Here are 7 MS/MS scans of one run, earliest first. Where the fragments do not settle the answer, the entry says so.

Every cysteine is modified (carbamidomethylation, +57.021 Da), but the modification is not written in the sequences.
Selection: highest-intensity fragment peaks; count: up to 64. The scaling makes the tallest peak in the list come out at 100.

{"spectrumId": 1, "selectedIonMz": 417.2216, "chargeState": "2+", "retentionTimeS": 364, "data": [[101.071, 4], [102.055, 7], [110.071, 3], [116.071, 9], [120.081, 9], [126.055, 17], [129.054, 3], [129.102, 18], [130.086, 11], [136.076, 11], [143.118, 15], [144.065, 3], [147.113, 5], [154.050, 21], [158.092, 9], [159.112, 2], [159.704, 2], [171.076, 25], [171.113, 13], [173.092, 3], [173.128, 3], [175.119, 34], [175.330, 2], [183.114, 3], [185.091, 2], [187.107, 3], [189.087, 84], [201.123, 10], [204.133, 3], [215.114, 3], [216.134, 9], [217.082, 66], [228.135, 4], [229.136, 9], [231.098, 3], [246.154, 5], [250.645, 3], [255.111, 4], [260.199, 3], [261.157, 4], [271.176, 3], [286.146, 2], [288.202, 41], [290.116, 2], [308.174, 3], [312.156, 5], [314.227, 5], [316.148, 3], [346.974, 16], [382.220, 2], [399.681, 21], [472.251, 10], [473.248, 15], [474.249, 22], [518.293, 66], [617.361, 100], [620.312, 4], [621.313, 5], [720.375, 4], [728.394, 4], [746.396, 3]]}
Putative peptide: SEVTELR
Reliability: low, 60%
Precursor neutral mass: 832.429 Da
Explained peaks: y1 (175.12), y2 (288.20), y4 (518.29), y5 (617.36), b2 (217.08), b3 (316.15), y1-17 (158.09), y2-17 (271.18), y4-18^2 (250.65), y6-18 (728.39), a2 (189.09), internal VT-28 (173.13), internal VT-18 (183.11), internal VT (201.12), internal TE (231.10), Imm-E (102.06)

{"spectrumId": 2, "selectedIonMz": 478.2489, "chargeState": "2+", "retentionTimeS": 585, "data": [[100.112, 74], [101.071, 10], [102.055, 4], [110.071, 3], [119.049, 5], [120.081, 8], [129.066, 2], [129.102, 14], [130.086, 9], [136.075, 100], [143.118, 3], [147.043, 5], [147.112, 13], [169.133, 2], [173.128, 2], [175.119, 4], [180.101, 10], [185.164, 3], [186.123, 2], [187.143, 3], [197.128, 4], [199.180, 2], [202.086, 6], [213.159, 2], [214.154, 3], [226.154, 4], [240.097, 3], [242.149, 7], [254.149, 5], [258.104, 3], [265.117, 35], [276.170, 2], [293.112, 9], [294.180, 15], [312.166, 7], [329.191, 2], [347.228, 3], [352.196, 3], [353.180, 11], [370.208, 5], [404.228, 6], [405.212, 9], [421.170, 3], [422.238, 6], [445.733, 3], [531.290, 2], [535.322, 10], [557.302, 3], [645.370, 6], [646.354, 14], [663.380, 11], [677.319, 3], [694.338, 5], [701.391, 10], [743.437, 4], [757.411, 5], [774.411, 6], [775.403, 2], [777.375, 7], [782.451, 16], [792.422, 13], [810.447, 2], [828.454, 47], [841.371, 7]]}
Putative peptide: YEQLQFK
Reliability: very high, 99%
Mods: none | Cleavages seen: 6 of 6 | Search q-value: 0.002 | Source protein: Mitochondrial import inner membrane translocase subunit tim50 (timm50, Q55C70) | Residues: 249-255 | Precursor neutral mass: 954.483 Da
Explained peaks: y1 (147.11), y2 (294.18), y3 (422.24), y4 (535.32), y5 (663.38), y6 (792.42), b2 (293.11), b3 (421.17), y1-18 (129.10), y1-17 (130.09), y2-18 (276.17), y3-18 (404.23), y3-17 (405.21), y5-17 (646.35), y6-18 (774.41), y6-17 (775.40), a2 (265.12), internal QL-28 (214.15), internal QL (242.15), internal QLQ (370.21), Imm-Q (101.07), Imm-E (102.06), Imm-F (120.08), Imm-Y (136.08)

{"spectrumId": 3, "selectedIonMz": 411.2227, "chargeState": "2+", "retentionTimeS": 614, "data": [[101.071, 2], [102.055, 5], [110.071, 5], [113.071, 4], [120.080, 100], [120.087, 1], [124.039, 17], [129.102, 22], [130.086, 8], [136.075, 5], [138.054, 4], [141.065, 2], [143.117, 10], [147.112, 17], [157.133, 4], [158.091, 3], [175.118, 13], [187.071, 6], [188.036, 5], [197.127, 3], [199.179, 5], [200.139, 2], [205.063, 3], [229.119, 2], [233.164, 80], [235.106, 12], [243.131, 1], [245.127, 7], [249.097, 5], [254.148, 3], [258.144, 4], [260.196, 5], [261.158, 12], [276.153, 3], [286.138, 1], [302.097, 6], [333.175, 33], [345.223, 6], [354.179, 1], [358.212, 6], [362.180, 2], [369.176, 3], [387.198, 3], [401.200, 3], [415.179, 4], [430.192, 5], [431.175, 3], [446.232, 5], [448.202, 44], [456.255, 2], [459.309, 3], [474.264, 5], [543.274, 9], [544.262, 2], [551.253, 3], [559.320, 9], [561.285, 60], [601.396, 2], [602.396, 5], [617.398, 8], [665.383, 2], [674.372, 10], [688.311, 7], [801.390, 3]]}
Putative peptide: FIIDGEK
Reliability: very high, 98%
Mods: none | Cleavages seen: 6 of 6 | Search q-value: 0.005 | Source protein: Proliferation-associated protein A (prlA, Q1ZXG4) | Residues: 199-205 | Precursor neutral mass: 820.431 Da
Explained peaks: y1 (147.11), y2 (276.15), y3 (333.18), y4 (448.20), y5 (561.29), y6 (674.37), b2 (261.16), y1-18 (129.10), y1-17 (130.09), y2-18 (258.14), y4-18 (430.19), y4-17 (431.18), y5-18 (543.27), y5-17 (544.26), a2 (233.16), internal GE (187.07), internal ID (229.12), internal IDG (286.14), internal DGE (302.10), internal IDGE (415.18), Imm-E (102.06), Imm-F (120.08)

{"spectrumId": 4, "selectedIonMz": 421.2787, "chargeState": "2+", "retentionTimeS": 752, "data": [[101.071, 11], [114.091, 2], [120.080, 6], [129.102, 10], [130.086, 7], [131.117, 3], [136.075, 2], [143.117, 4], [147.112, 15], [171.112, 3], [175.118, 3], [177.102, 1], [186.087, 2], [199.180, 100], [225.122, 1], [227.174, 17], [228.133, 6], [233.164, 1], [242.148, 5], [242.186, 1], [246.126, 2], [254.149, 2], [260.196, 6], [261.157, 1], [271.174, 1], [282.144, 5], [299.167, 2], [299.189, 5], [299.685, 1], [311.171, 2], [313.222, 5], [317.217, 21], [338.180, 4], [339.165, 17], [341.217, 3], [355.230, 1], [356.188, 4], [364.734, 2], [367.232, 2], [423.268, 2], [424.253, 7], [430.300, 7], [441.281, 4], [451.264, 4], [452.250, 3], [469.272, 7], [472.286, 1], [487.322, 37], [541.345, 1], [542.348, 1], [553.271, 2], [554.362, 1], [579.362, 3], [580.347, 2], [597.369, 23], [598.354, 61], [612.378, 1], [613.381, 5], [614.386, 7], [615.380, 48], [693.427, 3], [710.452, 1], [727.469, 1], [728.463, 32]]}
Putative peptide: LLQGLGLK
Reliability: very high, 98%
Mods: none | Cleavages seen: 7 of 7 | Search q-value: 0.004 | Source protein: Major vault protein alpha (mvpA, P34118) | Residues: 795-802 | Precursor neutral mass: 840.543 Da
Explained peaks: y1 (147.11), y2 (260.20), y3 (317.22), y4 (430.30), y5 (487.32), y6 (615.38), y7 (728.46), y7^2 (364.73), b2 (227.17), b3 (355.23), y1-18 (129.10), y1-17 (130.09), y2-18 (242.19), y6-17 (598.35), a2 (199.18), internal GL-28 (143.12), internal GL (171.11), internal QG (186.09), internal GLG (228.13), internal LQ (242.15), internal GLGL (341.22), Imm-Q (101.07)

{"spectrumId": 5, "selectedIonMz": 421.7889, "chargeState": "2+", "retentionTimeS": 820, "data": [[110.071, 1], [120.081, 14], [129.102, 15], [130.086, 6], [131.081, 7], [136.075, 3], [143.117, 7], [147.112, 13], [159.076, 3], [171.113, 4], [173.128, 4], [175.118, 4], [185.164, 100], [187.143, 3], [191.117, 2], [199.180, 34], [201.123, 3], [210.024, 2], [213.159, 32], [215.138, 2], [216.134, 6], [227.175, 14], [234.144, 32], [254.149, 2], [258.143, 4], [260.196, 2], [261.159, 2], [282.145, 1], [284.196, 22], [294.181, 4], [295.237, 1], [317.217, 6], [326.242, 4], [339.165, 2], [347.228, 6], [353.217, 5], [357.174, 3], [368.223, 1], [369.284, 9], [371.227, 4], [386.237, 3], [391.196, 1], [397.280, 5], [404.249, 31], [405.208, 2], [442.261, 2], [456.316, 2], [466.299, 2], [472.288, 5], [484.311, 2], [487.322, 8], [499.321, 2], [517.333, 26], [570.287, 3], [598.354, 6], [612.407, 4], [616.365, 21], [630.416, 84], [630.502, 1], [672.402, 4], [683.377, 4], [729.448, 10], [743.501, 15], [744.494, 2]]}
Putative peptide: VILLGLSK
Reliability: very high, 98%
Mods: none | Cleavages seen: 7 of 7 | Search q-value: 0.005 | Source protein: J domain-containing protein (DDB_G0272636, Q556G9) | Residues: 166-173 | Precursor neutral mass: 841.563 Da
Explained peaks: y1 (147.11), y2 (234.14), y3 (347.23), y4 (404.25), y5 (517.33), y6 (630.42), y7 (743.50), b2 (213.16), b3 (326.24), y1-18 (129.10), y1-17 (130.09), y2-18 (216.13), y4-18 (386.24), y5-18 (499.32), y6-18 (612.41), a2 (185.16), internal LG-28 (143.12), internal LG (171.11), internal LS-28 (173.13), internal IL-28 (199.18), internal LS (201.12), internal IL (227.18), internal GLS (258.14), internal LLG (284.20), internal LGLS (371.23), internal ILLG (397.28)

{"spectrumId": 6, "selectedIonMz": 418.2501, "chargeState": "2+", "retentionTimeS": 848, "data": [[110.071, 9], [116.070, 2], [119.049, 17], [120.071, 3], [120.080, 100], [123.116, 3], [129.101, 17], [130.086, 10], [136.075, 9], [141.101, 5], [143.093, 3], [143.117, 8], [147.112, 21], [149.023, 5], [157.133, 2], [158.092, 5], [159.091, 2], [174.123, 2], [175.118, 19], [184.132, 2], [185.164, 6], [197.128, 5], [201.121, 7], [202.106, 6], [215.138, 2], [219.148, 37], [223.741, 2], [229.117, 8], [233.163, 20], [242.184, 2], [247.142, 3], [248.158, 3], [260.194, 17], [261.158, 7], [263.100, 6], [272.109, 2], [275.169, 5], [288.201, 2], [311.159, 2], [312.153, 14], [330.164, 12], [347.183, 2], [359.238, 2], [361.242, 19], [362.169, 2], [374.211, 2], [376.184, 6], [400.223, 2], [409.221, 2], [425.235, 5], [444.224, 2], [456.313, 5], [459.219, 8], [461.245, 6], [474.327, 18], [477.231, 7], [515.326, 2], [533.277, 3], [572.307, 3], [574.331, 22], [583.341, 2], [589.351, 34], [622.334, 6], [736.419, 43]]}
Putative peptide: VFDLTLK
Reliability: high, 95%
Mods: none | Cleavages seen: 6 of 6 | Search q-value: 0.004 | Precursor neutral mass: 834.486 Da
Explained peaks: y1 (147.11), y2 (260.19), y3 (361.24), y4 (474.33), y5 (589.35), y6 (736.42), b2 (247.14), b3 (362.17), y1-18 (129.10), y1-17 (130.09), y2-18 (242.18), y4-18 (456.31), a2 (219.15), internal LT-18 (197.13), internal DL-28 (201.12), internal LT (215.14), internal DL (229.12), internal FD (263.10), internal DLT-18 (312.15), internal DLT (330.16), internal FDL (376.18), internal FDLT (477.23), Imm-F (120.08)

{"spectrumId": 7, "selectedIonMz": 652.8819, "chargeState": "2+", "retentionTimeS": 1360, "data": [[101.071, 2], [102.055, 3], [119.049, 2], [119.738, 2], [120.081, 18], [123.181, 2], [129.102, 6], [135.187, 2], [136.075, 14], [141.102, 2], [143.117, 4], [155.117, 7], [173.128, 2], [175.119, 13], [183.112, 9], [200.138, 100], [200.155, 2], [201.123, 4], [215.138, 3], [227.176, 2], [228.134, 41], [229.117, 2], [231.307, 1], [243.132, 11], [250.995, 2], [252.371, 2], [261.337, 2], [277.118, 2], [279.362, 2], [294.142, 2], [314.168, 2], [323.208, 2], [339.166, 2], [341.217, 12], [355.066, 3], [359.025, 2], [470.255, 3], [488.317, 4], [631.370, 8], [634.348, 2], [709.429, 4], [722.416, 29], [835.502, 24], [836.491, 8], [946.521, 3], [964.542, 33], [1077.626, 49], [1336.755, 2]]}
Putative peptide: NIIEIAYSIIR
Reliability: high, 95%
Mods: none | Cleavages seen: 6 of 10 | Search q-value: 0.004 | Source protein: Guanine nucleotide-binding protein alpha-7 subunit (gpaG, P34045) | Residues: 114-124 | Precursor neutral mass: 1303.749 Da
Explained peaks: y1 (175.12), y4 (488.32), y6 (722.42), y7 (835.50), y8 (964.54), y9 (1077.63), b2 (228.13), b3 (341.22), b4 (470.26), y5-17 (634.35), b3-18 (323.21), a2 (200.14), internal SI-28 (173.13), internal SI-18 (183.11), internal SI (201.12), internal IE-28 (215.14), internal II (227.18), internal IE (243.13), internal EIA (314.17), Imm-E (102.06), Imm-Y (136.08)

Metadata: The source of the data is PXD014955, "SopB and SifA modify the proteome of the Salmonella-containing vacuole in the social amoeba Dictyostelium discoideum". Organisms in this study: Dictyostelium discoideum and Salmonella enterica subsp. enterica serovar Typhimurium str. 14028S. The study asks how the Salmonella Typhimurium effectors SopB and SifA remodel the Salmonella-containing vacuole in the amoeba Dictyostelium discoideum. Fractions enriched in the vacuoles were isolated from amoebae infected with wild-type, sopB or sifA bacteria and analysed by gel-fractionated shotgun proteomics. Vacuole-enriched fractions run on NuPAGE 4-12% gel, each lane cut into 10 slices, reduced, alkylated, in-gel trypsin digestion, C18 desalting; nano-LC (EASY-nLC 1000, 15 cm C18, 30 min gradient) on Q Exactive Plus, DDA top-10 HCD. The digestion used trypsin. Fragmentation used: HCD.